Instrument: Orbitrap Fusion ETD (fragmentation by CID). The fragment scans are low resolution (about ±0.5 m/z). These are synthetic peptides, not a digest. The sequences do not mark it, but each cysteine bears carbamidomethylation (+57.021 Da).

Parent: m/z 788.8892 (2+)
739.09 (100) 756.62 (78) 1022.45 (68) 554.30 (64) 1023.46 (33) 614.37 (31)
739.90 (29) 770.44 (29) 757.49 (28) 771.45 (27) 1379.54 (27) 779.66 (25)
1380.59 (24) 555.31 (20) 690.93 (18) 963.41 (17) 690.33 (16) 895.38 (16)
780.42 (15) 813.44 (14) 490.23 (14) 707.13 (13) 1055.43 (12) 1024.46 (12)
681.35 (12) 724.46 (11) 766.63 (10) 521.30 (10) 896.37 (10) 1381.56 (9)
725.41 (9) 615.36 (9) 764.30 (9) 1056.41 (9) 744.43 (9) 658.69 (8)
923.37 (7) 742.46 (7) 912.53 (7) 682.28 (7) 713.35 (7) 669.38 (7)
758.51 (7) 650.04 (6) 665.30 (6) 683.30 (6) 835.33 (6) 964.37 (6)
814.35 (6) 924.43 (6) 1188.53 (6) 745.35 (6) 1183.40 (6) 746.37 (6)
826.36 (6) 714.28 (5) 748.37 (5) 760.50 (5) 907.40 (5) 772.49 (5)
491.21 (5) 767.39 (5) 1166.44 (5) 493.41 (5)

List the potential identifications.
PYQM(ox)EVAQPALEGK
Confidence: 0.99

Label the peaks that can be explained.
m/z 614.37: y6
m/z 742.46: y7
m/z 813.44: y8
m/z 912.53: y9
m/z 521.30: y10 2+
m/z 1188.53: y11
m/z 665.30: b5
m/z 764.30: b6
m/z 835.33: b7
m/z 963.41: b8
m/z 724.46: y7-H2O
m/z 615.36: y6 M+1
m/z 814.35: y8 M+1
m/z 964.37: b8 M+1

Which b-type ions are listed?
b5, b6, b7 and b8.